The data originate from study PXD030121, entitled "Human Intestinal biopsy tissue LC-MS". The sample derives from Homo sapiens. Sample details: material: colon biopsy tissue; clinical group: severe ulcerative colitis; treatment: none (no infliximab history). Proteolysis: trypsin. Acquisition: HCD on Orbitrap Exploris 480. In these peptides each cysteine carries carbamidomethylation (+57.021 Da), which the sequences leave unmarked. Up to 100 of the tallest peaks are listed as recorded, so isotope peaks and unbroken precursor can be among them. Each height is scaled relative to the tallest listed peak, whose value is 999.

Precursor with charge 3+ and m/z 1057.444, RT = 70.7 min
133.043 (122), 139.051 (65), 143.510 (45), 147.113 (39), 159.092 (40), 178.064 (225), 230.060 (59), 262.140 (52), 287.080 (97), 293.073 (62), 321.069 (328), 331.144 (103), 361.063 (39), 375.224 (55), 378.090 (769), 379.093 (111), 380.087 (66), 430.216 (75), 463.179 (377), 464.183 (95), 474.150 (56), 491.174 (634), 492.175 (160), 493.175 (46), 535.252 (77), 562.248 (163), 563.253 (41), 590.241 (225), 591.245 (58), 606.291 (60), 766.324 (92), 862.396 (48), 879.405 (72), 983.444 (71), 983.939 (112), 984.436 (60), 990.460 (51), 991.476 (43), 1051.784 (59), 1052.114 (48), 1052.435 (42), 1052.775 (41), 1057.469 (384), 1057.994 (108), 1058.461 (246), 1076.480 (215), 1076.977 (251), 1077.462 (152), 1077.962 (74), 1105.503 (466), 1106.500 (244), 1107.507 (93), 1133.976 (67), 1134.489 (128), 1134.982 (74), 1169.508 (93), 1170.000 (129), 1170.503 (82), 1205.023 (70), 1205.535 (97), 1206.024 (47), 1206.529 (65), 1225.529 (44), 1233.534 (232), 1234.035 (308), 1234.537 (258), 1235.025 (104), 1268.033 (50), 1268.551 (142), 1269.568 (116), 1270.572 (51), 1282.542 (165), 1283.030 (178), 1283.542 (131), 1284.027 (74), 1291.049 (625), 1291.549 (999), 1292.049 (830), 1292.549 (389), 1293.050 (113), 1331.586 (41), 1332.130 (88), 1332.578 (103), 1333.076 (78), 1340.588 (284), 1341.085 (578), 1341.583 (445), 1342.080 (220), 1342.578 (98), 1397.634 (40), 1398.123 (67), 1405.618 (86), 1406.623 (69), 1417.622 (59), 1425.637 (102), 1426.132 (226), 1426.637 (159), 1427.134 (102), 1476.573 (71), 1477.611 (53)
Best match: CCGLVN[Deamidated]GAADWGNNFQHYPELCACLDK (prob. 99%)
Source protein: Tetraspanin-8 (TSPAN8, P19075); Position in protein: 151-177; Species: Homo sapiens; Order taken from the database: G12-Q16, P19-E20
Labelled peaks: 147.113 y1 | 262.140 y2 | 375.224 y3 | 535.252 y4 | 606.291 y5 | 766.324 y6 | 879.405 y7 | 1105.503 y9 | 1268.551 y10 | 1405.618 y11 | 983.444 y16(2+) | 1076.480 y17(2+) | 1133.976 y18(2+) | 1169.508 y19(2+) | 1205.023 y20(2+) | 1233.534 y21(2+) | 1291.049 y22(2+) | 1340.588 y23(2+) | 1425.637 y25(2+) | 321.069 b2 | 378.090 b3 | 491.174 b4 | 590.241 b5 | 1282.542 y22-NH3(2+) | 1331.586 y23-H2O(2+) | 133.043 a1 | 293.073 a2 | 463.179 a4 | 562.248 a5 | 331.144 internal-CGL | 159.092 imm. W | 379.093 b3+i | 464.183 a4+i | 492.175 b4+i | 493.175 b4+2i | 563.253 a5+i | 591.245 b5+i | 983.939 y16(2+)+i | 984.436 y16(2+)+2i | 1076.977 y17(2+)+i | 1106.500 y9+i | 1107.507 y9+2i | 1170.000 y19(2+)+i | 1170.503 y19(2+)+2i | 1205.535 y20(2+)+i | 1234.035 y21(2+)+i | 1234.537 y21(2+)+2i | 1291.549 y22(2+)+i | 1292.049 y22(2+)+2i | 1292.549 y22(2+)+3i | 1341.085 y23(2+)+i | 1341.583 y23(2+)+2i | 1342.080 y23(2+)+3i | 1406.623 y11+i | 1426.132 y25(2+)+i | 1426.637 y25(2+)+2i | 1427.134 y25(2+)+3i